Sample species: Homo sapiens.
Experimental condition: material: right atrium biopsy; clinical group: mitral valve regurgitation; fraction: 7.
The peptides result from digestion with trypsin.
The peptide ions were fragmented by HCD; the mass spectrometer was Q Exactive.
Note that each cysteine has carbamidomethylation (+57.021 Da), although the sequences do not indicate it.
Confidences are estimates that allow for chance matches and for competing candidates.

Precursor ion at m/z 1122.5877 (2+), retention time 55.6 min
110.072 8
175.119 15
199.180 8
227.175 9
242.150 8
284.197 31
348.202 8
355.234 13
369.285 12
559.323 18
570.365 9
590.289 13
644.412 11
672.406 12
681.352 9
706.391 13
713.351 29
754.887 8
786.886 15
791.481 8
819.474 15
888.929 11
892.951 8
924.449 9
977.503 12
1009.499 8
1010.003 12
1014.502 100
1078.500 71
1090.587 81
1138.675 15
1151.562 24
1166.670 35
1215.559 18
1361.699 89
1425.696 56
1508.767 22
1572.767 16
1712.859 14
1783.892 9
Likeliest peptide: LLGLAGFFPLHPMM(+15.99)ITNAER
Probability: 50%
Could also be: LLGLAGFFPLHPM(+15.99)MITNAER (45%)
The peaks do not settle the modification site.
Species: Homo sapiens
Peak labels, assuming the first: 110.07 -> imm. H; 175.12 -> y1; 199.18 -> a2; 227.18 -> b2; 242.15 -> internal GLA; 284.20 -> b3; 348.20 -> internal PLH; 355.23 -> internal LGLA; 590.29 -> y5; 644.41 -> a7; 672.41 -> b7; 681.35 -> y12-CH4SO++; 713.35 -> y12++; 754.89 -> y13-CH4SO++; 786.89 -> y13++; 791.48 -> a8; 819.47 -> b8; 888.93 -> y15++; 924.45 -> y16++; 977.50 -> y18-CH4SO++; 1009.50 -> y18++; 1010.00 -> y18++ 13C; 1014.50 -> y9-CH4SO; 1078.50 -> y9; 1090.59 -> parent-CH4SO++; 1138.68 -> a11; 1151.56 -> y10-CH4SO; 1166.67 -> b11; 1215.56 -> y10; 1361.70 -> y12-CH4SO; 1425.70 -> y12; 1508.77 -> y13-CH4SO; 1572.77 -> y13; 1712.86 -> y15-CH4SO; 1783.89 -> y16-CH4SO